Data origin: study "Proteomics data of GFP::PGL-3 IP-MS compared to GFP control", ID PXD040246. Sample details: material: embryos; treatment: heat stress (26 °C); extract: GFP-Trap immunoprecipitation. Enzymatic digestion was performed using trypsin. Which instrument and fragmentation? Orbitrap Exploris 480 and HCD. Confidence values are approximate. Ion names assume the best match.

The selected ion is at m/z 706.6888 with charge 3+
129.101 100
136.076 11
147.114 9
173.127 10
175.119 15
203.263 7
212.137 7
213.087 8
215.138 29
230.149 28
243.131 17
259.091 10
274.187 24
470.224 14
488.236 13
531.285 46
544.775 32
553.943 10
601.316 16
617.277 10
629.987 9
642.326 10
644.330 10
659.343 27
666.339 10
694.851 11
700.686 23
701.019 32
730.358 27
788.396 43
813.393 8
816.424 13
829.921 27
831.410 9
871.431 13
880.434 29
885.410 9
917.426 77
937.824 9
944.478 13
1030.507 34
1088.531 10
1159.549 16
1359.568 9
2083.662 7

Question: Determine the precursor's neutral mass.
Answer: 2117.045 Da, the result of (m/z minus 1.00728) times 3.

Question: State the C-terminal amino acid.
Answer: R = arginine.

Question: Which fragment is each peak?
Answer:
m/z 175.119: y1
m/z 212.137: internal TK-H2O
m/z 213.087: b2-H2O
m/z 215.138: internal IT
m/z 230.149: internal TK
m/z 243.131: internal EI
m/z 259.091: internal EE
m/z 274.187: y2
m/z 470.224: b4-H2O
m/z 488.236: b4
m/z 531.285: y5
m/z 544.775: b9 2+
m/z 601.316: b10 2+
m/z 617.277: b5
m/z 629.987: y16 3+
m/z 642.326: y6-NH3
m/z 644.330: y11 2+
m/z 659.343: y6
m/z 694.851: y12 2+
m/z 700.686: precursor-H2O 3+
m/z 701.019: precursor-NH3 3+
m/z 730.358: b6
m/z 788.396: y7
m/z 813.393: b7-H2O
m/z 831.410: b7
m/z 871.431: y15-H2O 2+
m/z 880.434: y15 2+
m/z 917.426: y8
m/z 944.478: y16 2+
m/z 1030.507: y9
m/z 1088.531: b9
m/z 1159.549: y10

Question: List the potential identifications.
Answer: (+42.01)-STKEEITKEIEEQGAEVR [0.99]